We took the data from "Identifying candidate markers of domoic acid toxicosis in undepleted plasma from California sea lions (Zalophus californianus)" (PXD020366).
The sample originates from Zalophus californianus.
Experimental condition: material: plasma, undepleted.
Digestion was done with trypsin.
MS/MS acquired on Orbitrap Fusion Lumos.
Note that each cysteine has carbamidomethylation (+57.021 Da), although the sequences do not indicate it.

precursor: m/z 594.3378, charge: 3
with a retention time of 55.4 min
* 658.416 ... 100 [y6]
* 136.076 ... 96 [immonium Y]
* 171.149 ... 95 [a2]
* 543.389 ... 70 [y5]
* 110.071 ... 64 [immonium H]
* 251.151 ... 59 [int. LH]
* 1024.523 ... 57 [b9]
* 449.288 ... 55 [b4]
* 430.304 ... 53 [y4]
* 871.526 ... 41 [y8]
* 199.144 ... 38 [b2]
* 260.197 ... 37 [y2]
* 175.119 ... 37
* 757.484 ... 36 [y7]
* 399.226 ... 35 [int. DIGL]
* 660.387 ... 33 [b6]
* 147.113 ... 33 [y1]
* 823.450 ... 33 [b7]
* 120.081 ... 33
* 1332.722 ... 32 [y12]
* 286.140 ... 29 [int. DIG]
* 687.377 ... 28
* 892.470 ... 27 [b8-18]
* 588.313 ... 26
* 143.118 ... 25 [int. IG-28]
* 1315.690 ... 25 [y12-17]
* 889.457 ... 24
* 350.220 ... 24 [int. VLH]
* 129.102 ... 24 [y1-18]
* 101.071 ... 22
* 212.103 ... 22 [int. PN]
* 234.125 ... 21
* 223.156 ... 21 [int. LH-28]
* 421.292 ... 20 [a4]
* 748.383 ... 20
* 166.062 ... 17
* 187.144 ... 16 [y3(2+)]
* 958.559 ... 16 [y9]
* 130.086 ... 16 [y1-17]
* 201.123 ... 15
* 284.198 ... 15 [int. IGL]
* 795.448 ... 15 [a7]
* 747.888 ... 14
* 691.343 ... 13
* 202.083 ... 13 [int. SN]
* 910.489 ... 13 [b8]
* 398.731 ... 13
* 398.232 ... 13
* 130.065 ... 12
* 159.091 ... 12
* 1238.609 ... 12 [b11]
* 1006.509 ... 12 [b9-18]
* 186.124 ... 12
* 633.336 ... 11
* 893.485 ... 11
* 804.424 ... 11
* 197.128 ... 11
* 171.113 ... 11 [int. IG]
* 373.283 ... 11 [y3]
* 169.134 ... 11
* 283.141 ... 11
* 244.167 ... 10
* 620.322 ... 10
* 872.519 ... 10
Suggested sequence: VVLHPNYSNVDIGLIK
ID confidence: 99%
Modified residues: none; Monoisotopic mass: 1779.9883 Da; Backbone bonds with an ion: 12 of 15; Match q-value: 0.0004; Protein: Haptoglobin (LOC113935937, A0A6J2EZV6); Position in protein: 224-239; Measured neutral mass: 1779.992 Da; Order not fixed by the main ion series: L3-H4, P5-N6